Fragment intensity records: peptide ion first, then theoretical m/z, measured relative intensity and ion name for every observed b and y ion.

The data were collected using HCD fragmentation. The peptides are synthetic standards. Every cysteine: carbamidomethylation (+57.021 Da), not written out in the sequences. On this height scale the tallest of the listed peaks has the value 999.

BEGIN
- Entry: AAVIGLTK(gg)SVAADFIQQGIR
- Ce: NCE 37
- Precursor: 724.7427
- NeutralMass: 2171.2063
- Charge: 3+
|peak_mz|abundance|annotation|
|:-:|:-:|:-:|
|1118.595|999|y10|
|242.150|959|b3|
|601.342|919|y5|
|1047.558|729|y9|
|976.521|639|y8|
|1304.696|639|y12|
|861.494|609|y7|
|714.426|579|y6|
|143.081|370|b2|
|473.283|330|y4|
|1217.664|280|y11|
|175.119|250|y1|
|345.224|240|y3|
|412.255|140|b5|
|355.234|80|b4|
|525.340|70|b6|
|955.557|70|b9|
|288.203|60|y2|
|626.387|50|b7|
|824.444|50|y14^2|
|1546.834|40|y13|
END

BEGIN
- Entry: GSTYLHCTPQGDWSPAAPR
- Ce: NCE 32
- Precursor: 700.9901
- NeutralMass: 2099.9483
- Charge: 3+
|peak_mz|abundance|annotation|
|:-:|:-:|:-:|
|511.299|999|y5|
|598.331|470|y6|
|956.458|320|y9|
|256.153|310|y5^2|
|784.410|300|y7|
|920.393|280|b8|
|414.246|140|y4|
|1317.553|140|b12|
|272.172|80|y2|
|343.209|80|y3|
|591.289|80|y11^2|
|819.345|80|b7|
|659.315|70|b6|
|899.437|70|y8|
|1084.517|70|y10|
|1145.504|50|b10|
|1181.570|50|y11|
|175.119|40|y1|
|790.357|40|y14^2|
|145.061|20|b2|
|460.700|20|b8^2|
|641.812|20|y12^2|
|752.320|20|b13^2|
|573.256|10|b10^2|
|795.836|10|b14^2|
|1282.617|10|y12|
END

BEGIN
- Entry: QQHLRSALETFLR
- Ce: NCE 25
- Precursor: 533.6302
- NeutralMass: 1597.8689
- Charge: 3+
|peak_mz|abundance|annotation|
|:-:|:-:|:-:|
|671.883|999|y11^2|
|603.354|400|y10^2|
|665.362|390|y5|
|536.319|350|y4|
|546.812|320|y9^2|
|778.446|180|y6|
|735.912|120|y12^2|
|257.124|100|b2|
|435.271|100|y3|
|175.119|90|y1|
|411.222|90|b7^2|
|467.764|70|b8^2|
|394.183|60|b3|
|532.286|60|b9^2|
|936.515|60|y8|
|288.203|40|y2|
|849.483|40|y7|
|389.727|30|y6^2|
|582.810|30|b10^2|
|663.369|30|b5|
|268.663|20|y4^2|
|332.188|20|b5^2|
|821.438|20|b7|
|375.704|10|b6^2|
|656.344|10|b11^2|
END

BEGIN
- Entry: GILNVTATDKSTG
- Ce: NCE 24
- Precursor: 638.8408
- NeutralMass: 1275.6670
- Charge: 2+
|peak_mz|abundance|annotation|
|:-:|:-:|:-:|
|780.373|999|y8|
|497.308|380|b5|
|679.326|320|y7|
|993.485|300|y10|
|553.788|240|y11^2|
|608.289|220|y6|
|284.197|210|b3|
|171.113|200|b2|
|879.442|200|y9|
|177.087|170|y2|
|398.240|170|b4|
|1100.595|100|b11|
|1106.569|100|y11|
|507.241|90|y5|
|598.356|90|b6|
|392.214|60|y4|
|601.325|60|b12^2|
|669.393|50|b7|
|264.119|40|y3|
|497.246|30|y10^2|
|1013.563|30|b10|
|550.801|20|b11^2|
|770.441|20|b8|
|885.468|20|b9|
END

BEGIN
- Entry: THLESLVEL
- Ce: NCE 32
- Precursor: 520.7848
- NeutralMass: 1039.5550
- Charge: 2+
|peak_mz|abundance|annotation|
|:-:|:-:|:-:|
|681.357|999|b6|
|132.102|796|y1|
|780.425|643|b7|
|568.273|508|b5|
|239.114|423|b2|
|352.198|356|b3|
|481.241|356|b4|
|909.468|203|b8|
|261.145|135|y2|
|360.213|17|y3|
END

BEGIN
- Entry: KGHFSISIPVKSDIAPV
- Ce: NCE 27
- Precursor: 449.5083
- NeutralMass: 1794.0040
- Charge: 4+
|peak_mz|abundance|annotation|
|:-:|:-:|:-:|
|215.139|999|y2|
|698.883|380|b13^2|
|870.483|240|b8|
|755.425|200|b14^2|
|757.399|150|b7|
|435.745|130|b8^2|
|379.203|100|b7^2|
|641.369|80|b12^2|
|466.258|60|b13^3|
|1066.604|60|b10|
|670.367|50|b6|
|118.086|40|y1|
|356.206|30|b10^3|
|286.176|20|y3|
|323.183|20|b3|
|335.687|20|b6^2|
|470.251|20|b4|
|557.283|20|b5|
|365.211|10|y7^2|
|484.272|10|b9^2|
END

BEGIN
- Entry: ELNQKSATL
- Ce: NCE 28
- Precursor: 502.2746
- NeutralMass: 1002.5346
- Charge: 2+
|peak_mz|abundance|annotation|
|:-:|:-:|:-:|
|761.415|999|y7|
|132.102|878|y1|
|233.150|864|y2|
|519.314|580|y5|
|243.134|297|b2|
|647.372|297|y6|
|771.400|216|b7|
|872.447|203|b8|
|381.211|95|y7^2|
|485.235|81|b4|
|357.177|54|b3|
|437.753|54|y8^2|
|700.362|54|b6|
|436.727|40|b8^2|
|304.187|27|y3|
|391.219|27|y4|
|874.499|27|y8|
END

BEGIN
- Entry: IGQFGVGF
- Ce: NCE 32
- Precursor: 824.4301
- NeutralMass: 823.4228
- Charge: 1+
|peak_mz|abundance|annotation|
|:-:|:-:|:-:|
|299.171|999|b3|
|503.261|210|b5|
|526.266|210|y5|
|223.108|190|y2|
|602.330|140|b6|
|171.113|130|b2|
|446.240|110|b4|
|322.176|90|y3|
|166.086|60|y1|
|379.198|60|y4|
|659.351|50|b7|
|654.325|30|y6|
END

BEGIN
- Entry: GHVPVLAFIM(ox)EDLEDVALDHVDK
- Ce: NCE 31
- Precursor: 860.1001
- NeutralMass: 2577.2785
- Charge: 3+
|peak_mz|abundance|annotation|
|:-:|:-:|:-:|
|195.088|999|b2|
|294.156|799|b3|
|1143.072|420|y20^2|
|797.415|240|y7|
|821.467|230|b8|
|674.398|210|b7|
|1140.553|210|y10|
|1011.511|190|y9|
|498.267|180|y4|
|613.294|140|y5|
|896.484|140|y8|
|1497.707|140|y13|
|726.378|120|y6|
|934.551|120|b9|
|1253.637|110|y11|
|1368.664|110|y12|
|1644.742|90|y14|
|603.361|70|b6|
|879.417|70|y15^2|
|1325.656|70|b12|
|147.113|60|y1|
|490.277|60|b5|
|1045.012|60|y18^2|
|1757.826|60|y15|
|262.140|50|y2|
|988.469|50|y17^2|
|361.208|30|y3|
|467.779|30|b9^2|
|822.875|30|y14^2|
|411.237|20|b8^2|
|663.332|20|b12^2|
|719.874|20|b13^2|
|952.951|20|y16^2|
END

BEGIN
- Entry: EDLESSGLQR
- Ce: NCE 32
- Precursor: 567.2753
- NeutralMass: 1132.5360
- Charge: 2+
|peak_mz|abundance|annotation|
|:-:|:-:|:-:|
|647.347|999|y6|
|245.077|539|b2|
|776.390|380|y7|
|560.315|340|y5|
|473.283|250|y4|
|175.119|230|y1|
|303.178|130|y2|
|358.161|120|b3|
|889.474|90|y8|
|416.262|30|y3|
|487.203|20|b4|
END

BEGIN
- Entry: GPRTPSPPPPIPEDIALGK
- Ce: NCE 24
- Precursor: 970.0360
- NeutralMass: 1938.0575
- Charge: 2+
|peak_mz|abundance|annotation|
|:-:|:-:|:-:|
|868.473|999|b17^2|
|1097.610|939|b11|
|842.462|869|y8|
|501.340|659|y5|
|596.315|569|b6|
|811.930|569|b16^2|
|317.218|460|y3|
|896.983|430|b18^2|
|1343.757|420|y13|
|1438.733|380|b14|
|388.255|360|y4|
|204.134|320|y2|
|1551.817|260|b15|
|1622.854|240|b16|
|892.999|220|y17^2|
|412.230|210|b4|
|790.421|210|b8|
|719.870|150|b14^2|
|1735.938|150|b17|
|776.412|140|b15^2|
|1246.704|130|y12|
|1149.651|120|y11|
|616.366|110|y6|
|955.546|110|y9|
|147.113|100|y1|
|311.183|100|b3|
|1052.599|90|y10|
|887.473|70|b9|
|941.525|70|y18^2|
|492.767|60|b10^2|
END

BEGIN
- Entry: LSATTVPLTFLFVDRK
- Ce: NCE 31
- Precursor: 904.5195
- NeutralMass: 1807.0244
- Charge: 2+
|peak_mz|abundance|annotation|
|:-:|:-:|:-:|
|1235.715|999|y10|
|303.214|110|y2|
|618.361|90|y10^2|
|1334.783|70|y11|
|1435.831|60|y12|
|201.123|50|b2|
|1025.578|50|y8|
|373.208|40|b4|
|664.378|40|y5|
|924.530|40|y7|
|474.256|30|b5|
|777.462|30|y6|
|1138.662|30|y9|
|147.113|20|y1|
|272.160|20|b3|
|418.241|20|y3|
|517.309|20|y4|
|573.324|20|b6|
|1536.878|20|y13|
|667.895|10|y11^2|
END

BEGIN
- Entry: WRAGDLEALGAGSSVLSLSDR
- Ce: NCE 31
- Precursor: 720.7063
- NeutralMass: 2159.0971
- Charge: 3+
|peak_mz|abundance|annotation|
|:-:|:-:|:-:|
|690.378|999|y6|
|899.437|839|b8|
|577.294|779|y5|
|1020.532|699|y10|
|1148.591|509|y12|
|828.400|410|b7|
|876.479|380|y8|
|789.446|360|y7|
|963.511|280|y9|
|450.222|260|b8^2|
|1012.521|250|b9|
|175.119|240|y1|
|377.178|210|y3|
|490.262|210|y4|
|1069.542|200|b10|
|535.275|180|b10^2|
|1091.569|150|y11|
|586.273|130|b5|
|414.704|100|b7^2|
|699.357|100|b6|
|1140.580|100|b11|
|570.793|80|b11^2|
|506.764|70|b9^2|
|599.304|70|b12^2|
|290.146|50|y2|
|1197.601|50|b12|
|343.188|30|b2|
|1261.675|30|y13|
|686.336|20|b14^2|
|735.870|20|b15^2|
|987.516|20|y20^2|
|414.225|10|b3|
|471.246|10|b4|
|1284.633|10|b13|
|1470.734|10|b15|
END

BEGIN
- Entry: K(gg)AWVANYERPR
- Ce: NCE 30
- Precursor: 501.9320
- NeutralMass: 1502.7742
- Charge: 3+
|peak_mz|abundance|annotation|
|:-:|:-:|:-:|
|595.807|999|y9^2|
|631.325|559|y10^2|
|502.767|210|y8^2|
|453.233|110|y7^2|
|314.182|40|b2|
|175.119|30|y1|
|500.262|30|b3|
|272.172|20|y2|
|428.273|20|y3|
|905.459|20|y7|
|214.640|10|y3^2|
|417.714|10|y6^2|
END